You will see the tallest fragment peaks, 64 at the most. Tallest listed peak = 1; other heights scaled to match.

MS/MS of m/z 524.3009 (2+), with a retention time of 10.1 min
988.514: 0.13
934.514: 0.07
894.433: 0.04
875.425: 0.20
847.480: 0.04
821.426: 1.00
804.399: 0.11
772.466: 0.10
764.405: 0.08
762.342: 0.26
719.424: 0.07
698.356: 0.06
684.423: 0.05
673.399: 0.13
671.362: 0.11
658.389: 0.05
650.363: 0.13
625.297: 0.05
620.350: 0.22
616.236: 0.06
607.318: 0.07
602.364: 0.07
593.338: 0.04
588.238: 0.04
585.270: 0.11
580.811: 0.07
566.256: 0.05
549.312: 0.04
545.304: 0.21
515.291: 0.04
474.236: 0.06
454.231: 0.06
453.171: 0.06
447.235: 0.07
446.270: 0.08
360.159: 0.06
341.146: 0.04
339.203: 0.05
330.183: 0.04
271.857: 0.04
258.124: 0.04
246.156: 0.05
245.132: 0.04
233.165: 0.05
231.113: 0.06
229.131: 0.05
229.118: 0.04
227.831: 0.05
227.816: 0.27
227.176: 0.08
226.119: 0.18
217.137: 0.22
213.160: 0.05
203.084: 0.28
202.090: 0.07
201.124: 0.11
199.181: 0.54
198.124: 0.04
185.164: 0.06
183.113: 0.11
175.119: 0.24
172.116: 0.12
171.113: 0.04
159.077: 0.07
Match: LIGNGFAVTR
Estimated probability: 99%
Formula: C47H78N14O13 | Monoisotopic mass: 1046.5873 Da | Mass error: -0.0 ppm | Explained intensity: 34% | Cleavages seen: 7 of 9 | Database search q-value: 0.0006 | Measured neutral mass: 1046.587 Da
Peaks accounted for:
| m/z | ion |
|---|---|
| 175.119 | y1 |
| 199.181 | a2 |
| 227.176 | b2 |
| 446.270 | y4 |
| 515.291 | precursor-H2O^2 |
| 593.338 | y5 |
| 650.363 | y6 |
| 764.405 | y7 |
| 804.399 | y8-NH3 |
| 821.426 | y8 |
| 934.514 | y9 |

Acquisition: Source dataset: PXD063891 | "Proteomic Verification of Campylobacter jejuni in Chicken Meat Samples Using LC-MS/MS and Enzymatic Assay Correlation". Conditions of this sample: material: bacterial colonies isolated from retail chicken meat; medium: selective agar, microaerobic, 37 °C; extract: whole-cell lysate, in-gel trypsin digest. Proteins were cut into peptides with trypsin. Mass spectrometer used: Orbitrap Exploris 240.